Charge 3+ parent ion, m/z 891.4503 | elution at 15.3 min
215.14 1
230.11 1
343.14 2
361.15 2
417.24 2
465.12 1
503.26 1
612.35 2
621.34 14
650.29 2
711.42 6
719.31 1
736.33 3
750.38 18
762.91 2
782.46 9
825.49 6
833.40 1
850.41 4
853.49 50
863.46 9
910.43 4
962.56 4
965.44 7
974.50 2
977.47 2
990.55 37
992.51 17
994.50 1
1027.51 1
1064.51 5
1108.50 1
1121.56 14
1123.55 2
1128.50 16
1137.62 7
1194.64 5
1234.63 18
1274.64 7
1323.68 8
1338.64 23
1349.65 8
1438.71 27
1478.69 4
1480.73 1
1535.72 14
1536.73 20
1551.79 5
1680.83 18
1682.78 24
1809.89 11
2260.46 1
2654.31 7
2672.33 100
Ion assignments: 417.24: y3; 621.34: y5; 750.38: y6; 863.46: y7; 992.51: y8; 1121.56: y9; 1234.63: y10; 1349.65: y11; 1478.69: y12; 1535.72: y13; 1682.78: y14; 910.43: y15^2+; 612.35: b5; 711.42: b6; 782.46: b7; 853.49: b8; 990.55: b9; 1137.62: b10; 1194.64: b11; 1323.68: b12; 1438.71: b13; 1551.79: b14; 1680.83: b15; 1809.89: b16; 974.50: y8-H2O; 833.40: y14-NH3^2+; 825.49: a8; 962.56: a9; 2672.33: p; 1536.73: y13 M+1
Hits:
  IRDNIVAAHFGEDLEEIEGFLER (prob. 99%)
PTMs: none | Calculated monoisotopic mass: 2671.3242 Da | Backbone bonds with an ion: 15 of 22 | Organism: Helicobacter pylori | Precursor neutral mass: 2671.329 Da | Stretches of unproven order: I1-I5, G19-F20, L21-R23
Looks chimeric with: ITNEMFIQMTQPIYDSLM(+15.99)NVDR (3+, m/z 892.42): 215.14: b2; 503.26: y4; 650.29: y5; 736.33: b6; 850.41: y7; 965.44: y8; 1128.50: y9; 1338.64: y11

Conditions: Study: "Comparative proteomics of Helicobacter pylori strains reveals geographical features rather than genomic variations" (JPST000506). Digest: trypsin.